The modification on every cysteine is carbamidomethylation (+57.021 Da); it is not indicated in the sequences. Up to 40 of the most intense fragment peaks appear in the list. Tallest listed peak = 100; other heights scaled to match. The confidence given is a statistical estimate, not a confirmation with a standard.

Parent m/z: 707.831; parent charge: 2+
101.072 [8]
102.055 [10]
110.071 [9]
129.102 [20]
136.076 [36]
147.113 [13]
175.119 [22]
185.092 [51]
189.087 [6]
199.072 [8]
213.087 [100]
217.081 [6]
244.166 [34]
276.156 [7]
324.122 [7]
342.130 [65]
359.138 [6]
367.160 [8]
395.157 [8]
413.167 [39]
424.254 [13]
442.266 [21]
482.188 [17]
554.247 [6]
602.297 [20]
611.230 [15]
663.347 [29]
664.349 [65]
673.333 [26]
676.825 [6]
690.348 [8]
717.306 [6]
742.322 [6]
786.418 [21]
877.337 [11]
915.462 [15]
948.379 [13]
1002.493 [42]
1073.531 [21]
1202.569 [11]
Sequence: [Delta:H(2)C(2)]-ADEASELACPTPK 0.85; something else 0.15
Cleavages seen: 10 of 12; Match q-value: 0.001; Neutral mass: 1413.647 Da
Peaks accounted for: 102.055: imm(E) | 129.102: y1-18 | 147.113: y1 | 185.092: a2 | 189.087: int. SE-28 | 199.072: int. SE-18 | 213.087: b2 | 217.081: int. SE | 244.166: y2 | 324.122: b3-18 | 342.130: b3 | 359.138: int. CPT | 395.157: b4-18 | 413.167: b4 | 424.254: y4-18 | 442.266: y4 | 482.188: b5-18 | 602.297: y5 | 611.230: b6-18 | 673.333: y6 | 742.322: b7 | 786.418: y7 | 915.462: y8 | 1002.493: y9 | 1073.531: y10 | 1202.569: y11

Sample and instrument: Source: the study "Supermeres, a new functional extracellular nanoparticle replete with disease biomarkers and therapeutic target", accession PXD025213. Taxonomy: Homo sapiens. Protein cleavage by trypsin. The fragmentation method was HCD, and the measurements were made on Q Exactive Plus.